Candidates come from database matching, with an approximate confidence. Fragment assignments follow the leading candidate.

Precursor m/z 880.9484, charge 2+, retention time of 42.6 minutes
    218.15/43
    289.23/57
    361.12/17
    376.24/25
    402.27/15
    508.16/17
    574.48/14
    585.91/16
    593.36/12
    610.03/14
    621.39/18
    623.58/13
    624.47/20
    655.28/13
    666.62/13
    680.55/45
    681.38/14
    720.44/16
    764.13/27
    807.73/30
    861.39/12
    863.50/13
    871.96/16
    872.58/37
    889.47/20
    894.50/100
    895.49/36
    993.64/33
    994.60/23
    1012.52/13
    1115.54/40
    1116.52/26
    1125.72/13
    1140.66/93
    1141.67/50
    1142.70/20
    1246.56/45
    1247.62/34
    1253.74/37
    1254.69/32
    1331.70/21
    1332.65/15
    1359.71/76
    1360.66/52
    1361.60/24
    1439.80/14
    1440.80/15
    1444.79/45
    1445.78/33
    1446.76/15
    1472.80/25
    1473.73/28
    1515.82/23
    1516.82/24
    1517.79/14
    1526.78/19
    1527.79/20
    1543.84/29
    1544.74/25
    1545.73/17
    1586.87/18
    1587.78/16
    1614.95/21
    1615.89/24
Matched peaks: {"y(2) +AK": 218.15, "y(3) +A": 289.23, "y(4) +I": 402.27, "y(8)": 894.50, "y(9) +V": 993.64, "y(10) +F": 1140.66, "y(11) +I": 1253.74, "y(13) +GE": 1439.80, "y(13)^2": 720.44, "y(14) +S": 1526.78, "y(14)^2": 764.13, "y(15)^2 +S": 807.73, "b(5)": 508.16, "b(6) +I": 621.39, "b(10)": 1115.54, "b(11) +M": 1246.56, "b(12) +L": 1359.71, "b(13) +I": 1472.80, "b(14) +A": 1543.84, "b(15) +A": 1614.95, "b(4)-H2O": 361.12, "a(6)": 593.36, "a(12)": 1331.70, "a(14)": 1515.82, "a(15)": 1586.87, "parent-H2O^2": 871.96, "y(8) isotope": 895.49, "y(9) isotope": 994.60, "b(10) isotope": 1116.52, "y(10) isotope": 1141.67, "b(11) isotope": 1247.62, "y(11) isotope": 1254.69, "b(12) isotope": 1360.66, "y(13) isotope": 1440.80, "b(13) isotope": 1473.73, "y(14) isotope": 1527.79, "b(14) isotope": 1544.74, "b(15) isotope": 1615.89}
Possible peptides: {"FSSGEIFVPEMLIAAK with a sodium ion in place of a proton (+21.982 Da); the site is not settled": 0.90}

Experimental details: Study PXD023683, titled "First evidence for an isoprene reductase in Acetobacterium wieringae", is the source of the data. Experimental condition: organism: enrichment culture (Acetobacterium wieringae and Comamonas sp.); material: cells; medium: H2/bicarbonate minimal medium; treatment: isoprene; time: 10 days. The digest was prepared with trypsin. Acquisition details: instrument Orbitrap Fusion Lumos, fragmentation HCD. Fragment masses are of low resolution, good to about 0.5 m/z.